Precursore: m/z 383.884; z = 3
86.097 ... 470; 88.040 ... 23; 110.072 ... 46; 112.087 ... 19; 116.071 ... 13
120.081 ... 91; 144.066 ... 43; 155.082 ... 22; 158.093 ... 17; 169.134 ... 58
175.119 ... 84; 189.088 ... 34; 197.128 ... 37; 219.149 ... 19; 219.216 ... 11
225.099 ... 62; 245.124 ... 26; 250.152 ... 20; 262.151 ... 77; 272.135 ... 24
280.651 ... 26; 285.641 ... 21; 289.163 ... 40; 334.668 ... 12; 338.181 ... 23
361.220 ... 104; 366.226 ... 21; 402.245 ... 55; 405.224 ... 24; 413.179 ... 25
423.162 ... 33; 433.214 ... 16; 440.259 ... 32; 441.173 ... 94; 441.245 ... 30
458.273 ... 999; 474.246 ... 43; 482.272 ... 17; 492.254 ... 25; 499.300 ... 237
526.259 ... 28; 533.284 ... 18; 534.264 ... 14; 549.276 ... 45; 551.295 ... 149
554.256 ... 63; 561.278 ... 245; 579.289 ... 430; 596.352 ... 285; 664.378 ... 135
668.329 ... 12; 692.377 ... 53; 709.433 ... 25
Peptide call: RTFSSIPVSR
Match confidence: 0.99
Next best: -
Modifications: none
Calculated mass: 1148.6302 Da
Matched intensity: 69%
Cleavages seen: 7 of 9
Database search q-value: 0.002
From protein: Cytoplasmic dynein 1 heavy chain 1 (DYNC1H1, Q14204)
Position in protein: 4159-4168
Precursor neutral mass: 1148.630 Da
Order not fixed by the main ion series: R1-F3
Fragment annotation: [(86.097, "imm L/I"), (112.087, "imm R-NH3"), (120.081, "imm F"), (158.093, "y1-NH3"), (169.134, "int(PV-CO)"), (175.119, "y1"), (197.128, "int(PV)"), (245.124, "y2-NH3"), (262.151, "y2"), (338.181, "b6-NH3++"), (361.220, "y3"), (405.224, "b3"), (440.259, "y4-H2O"), (441.245, "y4-NH3"), (458.273, "y4"), (474.246, "b4-H2O"), (492.254, "b4"), (551.295, "a5"), (561.278, "b5-H2O"), (579.289, "b5"), (664.378, "a6"), (692.377, "b6")]
Probably co-isolated: DTSHIPPLNR, charge 3, m/z 383.87; its peaks: y2 289.163, y3 402.245, b4 441.173, y4 499.300, b5 554.256, y5 596.352, y6 709.433

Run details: The specimen is from Homo sapiens. Prep note: protease digestion skipped. Acquisition was done on orbitrap.